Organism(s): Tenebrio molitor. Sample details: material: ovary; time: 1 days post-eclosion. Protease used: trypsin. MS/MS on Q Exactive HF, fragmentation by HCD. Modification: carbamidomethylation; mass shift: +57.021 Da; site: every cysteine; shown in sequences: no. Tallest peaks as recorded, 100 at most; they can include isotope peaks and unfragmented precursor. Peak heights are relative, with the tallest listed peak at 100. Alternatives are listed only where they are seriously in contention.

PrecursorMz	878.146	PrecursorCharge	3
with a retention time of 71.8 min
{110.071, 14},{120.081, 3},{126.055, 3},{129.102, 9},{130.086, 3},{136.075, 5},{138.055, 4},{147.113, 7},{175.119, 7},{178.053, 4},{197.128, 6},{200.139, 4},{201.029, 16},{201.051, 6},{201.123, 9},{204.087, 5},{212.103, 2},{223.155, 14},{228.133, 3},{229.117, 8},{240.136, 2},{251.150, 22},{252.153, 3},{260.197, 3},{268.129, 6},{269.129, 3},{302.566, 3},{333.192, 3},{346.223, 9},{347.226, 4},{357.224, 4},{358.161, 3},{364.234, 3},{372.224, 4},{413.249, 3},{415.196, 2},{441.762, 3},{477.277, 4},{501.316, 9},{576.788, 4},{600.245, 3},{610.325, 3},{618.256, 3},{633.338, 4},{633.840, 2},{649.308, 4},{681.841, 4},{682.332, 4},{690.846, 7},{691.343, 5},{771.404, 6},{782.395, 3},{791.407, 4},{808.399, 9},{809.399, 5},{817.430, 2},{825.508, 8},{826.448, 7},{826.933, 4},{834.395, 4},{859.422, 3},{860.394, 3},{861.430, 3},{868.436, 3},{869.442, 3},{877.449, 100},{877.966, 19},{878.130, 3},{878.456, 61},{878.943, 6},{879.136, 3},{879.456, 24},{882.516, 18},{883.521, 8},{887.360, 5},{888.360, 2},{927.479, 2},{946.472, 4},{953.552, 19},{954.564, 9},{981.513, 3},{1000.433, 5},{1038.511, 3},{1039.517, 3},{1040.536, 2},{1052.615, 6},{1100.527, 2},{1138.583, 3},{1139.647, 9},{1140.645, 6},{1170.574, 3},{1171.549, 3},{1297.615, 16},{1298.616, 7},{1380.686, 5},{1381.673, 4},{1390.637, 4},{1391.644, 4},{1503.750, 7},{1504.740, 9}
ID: ISRPTGPSGQGNLDISVAGPNIPTKR
Est. probability: 99%
Lower-ranked matches: none found
Chemical formula: C112H190N36O37; Calculated mass: 2631.4093 Da; Intensity explained: 25%; Specificity: one end was not made by the enzyme; Order not fixed by the main ion series: I1-S2, P4-Q10, P20-I22, P23-K25
Assignments: 175.119 is y1; 201.123 is b2; 228.133 is int. VAG; 357.224 is b3; 413.249 is y7^2; 441.762 is y8^2; 477.277 is y9^2; 501.316 is y4; 576.788 is b12^2; 633.338 is b13^2; 633.840 is b13^2 M+1; 681.841 is b14-18^2; 682.332 is b14-17^2; 690.846 is b14^2; 691.343 is b14^2 M+1; 782.395 is b16-17^2; 825.508 is y7; 826.448 is y16^2; 882.516 is y8; 883.521 is y8 M+1; 953.552 is y9; 954.564 is y9 M+1; 981.513 is b10; 1038.511 is b11; 1039.517 is b11 M+1; 1052.615 is y10; 1138.583 is y23^2; 1139.647 is y11; 1140.645 is y11 M+1; 1380.686 is b14